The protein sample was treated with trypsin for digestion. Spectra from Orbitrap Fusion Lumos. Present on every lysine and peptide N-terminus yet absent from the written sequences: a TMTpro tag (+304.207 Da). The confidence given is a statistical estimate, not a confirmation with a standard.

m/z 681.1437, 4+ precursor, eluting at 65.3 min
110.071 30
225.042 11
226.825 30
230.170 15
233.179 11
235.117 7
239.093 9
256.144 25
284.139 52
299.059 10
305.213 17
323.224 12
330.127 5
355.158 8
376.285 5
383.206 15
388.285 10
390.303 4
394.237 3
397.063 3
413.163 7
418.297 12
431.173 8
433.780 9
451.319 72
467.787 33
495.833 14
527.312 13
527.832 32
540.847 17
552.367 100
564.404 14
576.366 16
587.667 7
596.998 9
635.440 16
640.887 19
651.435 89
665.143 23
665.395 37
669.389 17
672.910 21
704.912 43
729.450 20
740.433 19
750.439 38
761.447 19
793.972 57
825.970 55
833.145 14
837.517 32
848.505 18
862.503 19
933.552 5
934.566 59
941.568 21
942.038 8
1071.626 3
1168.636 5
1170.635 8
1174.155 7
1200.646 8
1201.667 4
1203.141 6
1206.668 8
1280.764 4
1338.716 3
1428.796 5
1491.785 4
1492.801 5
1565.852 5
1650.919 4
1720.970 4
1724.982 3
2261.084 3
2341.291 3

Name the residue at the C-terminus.
Lysine, symbol K.

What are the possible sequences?
LGM(ox)KPGEAIEHPWVTK, 99%

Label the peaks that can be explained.
mz,ion
552.37,y2
651.44,y3
451.32,y1
934.57,y5
825.97,b10^2
284.14,internal-PW
704.91,b8^2
665.40,precursor-CH4SO^4 M+1
467.79,y5^2
527.83,b4^2
837.52,y4
110.07,imm. H
256.14,internal-PW-CO
665.14,precursor-CH4SO^4
761.45,b9^2
305.21,intact tag
669.39,b7^2
383.21,internal-PWV
527.31,y6-H2O^2
418.30,b1
355.16,internal-PGEA
235.12,internal-HP
390.30,a1
1071.63,y6

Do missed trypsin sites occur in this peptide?
No site was missed.

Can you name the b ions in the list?
b1, b4, b7, b8, b9 and b10.

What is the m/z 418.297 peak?
At m/z 418.297 the ion is b1, which denotes the first residue (L), charge 1+.